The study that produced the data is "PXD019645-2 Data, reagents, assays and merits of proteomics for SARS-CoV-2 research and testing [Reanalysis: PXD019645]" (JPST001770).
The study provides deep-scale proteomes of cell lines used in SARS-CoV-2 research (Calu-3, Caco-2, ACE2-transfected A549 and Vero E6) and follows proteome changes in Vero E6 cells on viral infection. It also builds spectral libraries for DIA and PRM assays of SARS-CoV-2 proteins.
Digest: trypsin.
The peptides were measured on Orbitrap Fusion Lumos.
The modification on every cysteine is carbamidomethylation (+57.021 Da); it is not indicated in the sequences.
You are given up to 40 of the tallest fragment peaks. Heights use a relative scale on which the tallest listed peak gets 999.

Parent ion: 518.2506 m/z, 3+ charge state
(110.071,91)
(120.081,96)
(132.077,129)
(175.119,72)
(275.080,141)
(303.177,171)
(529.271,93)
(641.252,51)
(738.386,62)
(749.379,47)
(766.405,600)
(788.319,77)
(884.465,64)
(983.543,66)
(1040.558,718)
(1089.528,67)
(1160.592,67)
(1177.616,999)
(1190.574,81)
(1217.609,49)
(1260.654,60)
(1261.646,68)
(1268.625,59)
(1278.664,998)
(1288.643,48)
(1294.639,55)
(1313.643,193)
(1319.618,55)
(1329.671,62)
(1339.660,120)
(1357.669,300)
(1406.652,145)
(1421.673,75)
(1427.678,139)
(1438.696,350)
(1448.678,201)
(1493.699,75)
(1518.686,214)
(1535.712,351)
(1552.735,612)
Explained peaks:
175.12 → y1 +R
303.18 → y2 +Q
529.27 → y4 +PE
884.47 → y7 +QAR
983.54 → y8 +V
1040.56 → y9 +G
1177.62 → y10 +H
1278.66 → y11 +T
1438.70 → y12 +C
275.08 → b2 +NC
1160.59 → y10-NH3
1260.65 → y11-H2O
1261.65 → y11-NH3
1421.67 → y12-NH3
1552.74 → parent
110.07 → H immonium
Best match: NCTHGVQARPEQR (prob. 99%)
Mods: only the fixed ones
Formula: C61H101N25O21S
Calculated monoisotopic mass: 1551.7325 Da
Mass error: -1.6 ppm
Intensity explained: 59%
Order not fixed by the main ion series: Q7-R9, P10-E11